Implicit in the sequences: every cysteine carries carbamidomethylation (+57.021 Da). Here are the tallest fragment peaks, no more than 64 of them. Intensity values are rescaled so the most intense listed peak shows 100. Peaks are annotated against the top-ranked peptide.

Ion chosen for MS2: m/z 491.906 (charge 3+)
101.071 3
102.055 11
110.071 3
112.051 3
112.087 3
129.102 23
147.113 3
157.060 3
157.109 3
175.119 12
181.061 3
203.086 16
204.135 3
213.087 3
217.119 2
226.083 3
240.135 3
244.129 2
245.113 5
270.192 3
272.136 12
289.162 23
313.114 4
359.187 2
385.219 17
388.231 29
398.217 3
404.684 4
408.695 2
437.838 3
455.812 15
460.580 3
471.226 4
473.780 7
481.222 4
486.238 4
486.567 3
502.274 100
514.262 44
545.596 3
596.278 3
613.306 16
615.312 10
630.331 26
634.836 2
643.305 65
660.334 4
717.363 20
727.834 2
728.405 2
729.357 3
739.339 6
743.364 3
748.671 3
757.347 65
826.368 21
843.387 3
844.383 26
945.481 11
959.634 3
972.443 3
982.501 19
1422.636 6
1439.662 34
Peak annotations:
ion	m/z
y1+ +R	175.119
y2+ +N	289.162
y3+ +V	388.231
y4+ +N	502.274
y5+ +Q	630.331
y6+ +S	717.363
y6++	359.187
b2+ +RL	270.192
b3+ +D	385.219
b4+ +E	514.262
b5+ +E	643.305
b6+ +N	757.347
b7+ +S	844.383
b8+ +Q	972.443
y1-H2O+	157.109
y2-NH3+	272.136
y5-NH3+	613.306
b6-H2O+	739.339
b7-H2O+	826.368
a5+	615.312
a6+	729.357
imm(Q)	101.071
imm(E)	102.055
imm(R-NH3)	112.087
Proposed peptide: RLDEENSQNVNR
P(correct): 0.99
Competing matches: none
Elemental formula: C57H96N22O24 | Share of listed intensity explained: 70% | Backbone bonds with an ion: 10 of 11 | From protein: PDZ domain-containing protein (A0A913YDQ7)

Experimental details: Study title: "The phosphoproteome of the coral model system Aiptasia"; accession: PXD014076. Sample species: Exaiptasia diaphana. The sample: material: whole anemones; extract: TiO2 phosphopeptide enrichment after high pH fractionation. The digestion used trypsin. Fragments with a clear isotope pattern were recalculated as singly charged ions.